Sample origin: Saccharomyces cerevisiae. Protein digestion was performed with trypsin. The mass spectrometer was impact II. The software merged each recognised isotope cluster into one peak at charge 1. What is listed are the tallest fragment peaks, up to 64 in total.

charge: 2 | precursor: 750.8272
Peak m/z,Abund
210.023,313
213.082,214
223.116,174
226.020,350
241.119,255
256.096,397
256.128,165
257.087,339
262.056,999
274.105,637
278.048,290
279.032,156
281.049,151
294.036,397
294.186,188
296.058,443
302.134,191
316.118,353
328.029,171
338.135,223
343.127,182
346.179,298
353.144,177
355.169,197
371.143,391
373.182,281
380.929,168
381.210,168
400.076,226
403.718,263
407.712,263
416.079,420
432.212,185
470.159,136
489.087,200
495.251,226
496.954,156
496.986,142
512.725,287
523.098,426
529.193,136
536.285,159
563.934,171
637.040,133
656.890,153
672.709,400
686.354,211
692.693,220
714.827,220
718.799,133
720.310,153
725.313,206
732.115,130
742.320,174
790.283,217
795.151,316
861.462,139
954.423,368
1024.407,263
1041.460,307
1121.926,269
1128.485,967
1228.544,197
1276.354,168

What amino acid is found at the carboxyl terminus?
K, that is, lysine.

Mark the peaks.
1128.485 is y(10); 274.105 is b(3); 256.096 is b(3)-18; 954.423 is y(8); 1041.460 is y(9); 512.725 is y(9)-17^2; 1024.407 is y(9)-17; 495.251 is y(4); 355.169 is b(4)-18; 302.134 is internal DVS; 294.186 is y(2); 742.320 is parent-17^2; 381.210 is y(3)

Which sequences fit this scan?
GTDVSSSEQDNSFK
Est. probability: 99%

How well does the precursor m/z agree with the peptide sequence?
Expected m/z 750.8261; deviation +1.5 ppm.

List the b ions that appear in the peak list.
b3.